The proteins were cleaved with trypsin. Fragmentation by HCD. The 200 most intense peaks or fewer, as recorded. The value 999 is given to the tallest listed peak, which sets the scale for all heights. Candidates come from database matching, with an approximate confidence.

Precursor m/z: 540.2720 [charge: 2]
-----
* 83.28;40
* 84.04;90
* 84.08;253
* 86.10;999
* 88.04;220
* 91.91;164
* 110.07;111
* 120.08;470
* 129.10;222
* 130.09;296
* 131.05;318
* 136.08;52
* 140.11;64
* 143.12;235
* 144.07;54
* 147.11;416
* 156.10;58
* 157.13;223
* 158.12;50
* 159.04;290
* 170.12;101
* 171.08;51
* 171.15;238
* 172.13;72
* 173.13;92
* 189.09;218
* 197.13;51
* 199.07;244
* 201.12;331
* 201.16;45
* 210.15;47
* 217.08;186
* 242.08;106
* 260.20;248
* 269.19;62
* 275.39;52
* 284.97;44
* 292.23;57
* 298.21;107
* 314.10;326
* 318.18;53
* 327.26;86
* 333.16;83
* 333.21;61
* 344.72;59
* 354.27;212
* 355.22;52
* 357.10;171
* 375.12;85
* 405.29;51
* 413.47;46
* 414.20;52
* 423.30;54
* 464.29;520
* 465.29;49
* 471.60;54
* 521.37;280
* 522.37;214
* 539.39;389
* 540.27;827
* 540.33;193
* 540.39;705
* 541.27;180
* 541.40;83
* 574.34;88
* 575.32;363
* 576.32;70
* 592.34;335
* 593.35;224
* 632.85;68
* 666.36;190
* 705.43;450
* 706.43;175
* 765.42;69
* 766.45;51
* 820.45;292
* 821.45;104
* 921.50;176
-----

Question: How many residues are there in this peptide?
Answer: Residues: 9.

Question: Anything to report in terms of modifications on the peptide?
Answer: Yes, the following: carbamylation on the N-terminus.

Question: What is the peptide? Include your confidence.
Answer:
1) [+43.0058]-DTDIQGFLK (confidence 0.99)

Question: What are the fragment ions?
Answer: immonium Q-NH3 (84.04), immonium K-NH3 (84.08), immonium L/I (86.10), immonium D (88.04), immonium F (120.08), y1-H2O (129.10), y1-NH3 (130.09), a1 (131.05), y1 (147.11), b1 (159.04), internal-TD-CO (189.09), internal-TD-H2O (199.07), internal-TD (217.08), b2-H2O (242.08), y2 (260.20), internal-GFL (318.18), internal-QGF (333.16), b3-H2O (357.10), b3 (375.12), internal-DIQG (414.20), y4 (464.29), y4 13C (465.29), y5-NH3 (575.32), y5-NH3 13C (576.32), y5 (592.34), y5 13C (593.35), y6 (705.43), y6 13C (706.43), y7 (820.45), y7 13C (821.45), y8 (921.50)